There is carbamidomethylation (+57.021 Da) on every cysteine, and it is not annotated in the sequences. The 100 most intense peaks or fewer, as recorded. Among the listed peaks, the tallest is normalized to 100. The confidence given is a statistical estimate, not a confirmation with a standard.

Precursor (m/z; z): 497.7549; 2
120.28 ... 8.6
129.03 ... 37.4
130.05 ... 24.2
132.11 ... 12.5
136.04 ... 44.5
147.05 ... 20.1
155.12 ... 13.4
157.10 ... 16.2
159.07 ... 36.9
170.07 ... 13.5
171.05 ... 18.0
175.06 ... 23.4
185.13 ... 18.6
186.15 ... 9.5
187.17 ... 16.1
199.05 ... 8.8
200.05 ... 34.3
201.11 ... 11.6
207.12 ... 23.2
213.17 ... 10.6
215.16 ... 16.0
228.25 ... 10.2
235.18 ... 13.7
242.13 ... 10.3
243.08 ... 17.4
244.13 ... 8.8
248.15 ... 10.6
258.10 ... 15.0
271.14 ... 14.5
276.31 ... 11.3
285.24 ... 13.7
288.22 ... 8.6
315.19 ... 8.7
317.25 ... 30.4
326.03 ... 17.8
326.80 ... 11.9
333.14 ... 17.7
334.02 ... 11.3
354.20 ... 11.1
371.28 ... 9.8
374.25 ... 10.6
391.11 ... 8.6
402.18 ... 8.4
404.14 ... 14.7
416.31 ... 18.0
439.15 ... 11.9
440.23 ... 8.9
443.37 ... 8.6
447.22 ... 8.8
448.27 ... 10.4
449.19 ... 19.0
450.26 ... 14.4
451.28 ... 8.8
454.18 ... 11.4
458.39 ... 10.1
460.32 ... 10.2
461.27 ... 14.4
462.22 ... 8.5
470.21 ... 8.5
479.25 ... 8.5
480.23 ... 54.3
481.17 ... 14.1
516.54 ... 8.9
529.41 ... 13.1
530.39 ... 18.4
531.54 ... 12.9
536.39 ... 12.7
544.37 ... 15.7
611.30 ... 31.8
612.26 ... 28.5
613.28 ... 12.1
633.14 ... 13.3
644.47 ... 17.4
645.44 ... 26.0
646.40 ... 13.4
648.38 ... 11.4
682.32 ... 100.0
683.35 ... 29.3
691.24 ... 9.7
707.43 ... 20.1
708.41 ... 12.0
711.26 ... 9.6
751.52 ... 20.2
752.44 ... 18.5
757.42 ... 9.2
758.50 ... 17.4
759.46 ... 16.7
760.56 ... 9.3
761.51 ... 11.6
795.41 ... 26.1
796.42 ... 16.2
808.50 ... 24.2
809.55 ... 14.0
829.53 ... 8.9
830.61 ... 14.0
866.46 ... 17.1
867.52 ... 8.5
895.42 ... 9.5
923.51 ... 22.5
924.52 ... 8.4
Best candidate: AGAIAMFGEK 0.99
Modified residues: none
Molecular formula: C44H71N11O13S
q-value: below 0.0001
Residues the ladder does not order: G8-E9
Assignments: 147.05 y1; 333.14 y3; 480.23 y4; 611.30 y5; 682.32 y6; 795.41 y7; 866.46 y8; 923.51 y9; 129.03 b2; 200.05 b3; 258.10 y2-H2O; 315.19 y3-H2O; 481.17 y4 iso1; 683.35 y6 iso1; 796.42 y7 iso1; 867.52 y8 iso1; 924.52 y9 iso1

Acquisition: This one is from Arabidopsis thaliana. Sample details: treatment: CLE45 peptide; material: roots; dose: 20 nM; time: 3 h treatment; extract: anti-GFP immunoprecipitate, gel lane 15-250 kDa. Protease for the digest: trypsin. What were the spectra measured on? Orbitrap Fusion. Fragments were measured at unit resolution, so match them within 0.5 m/z.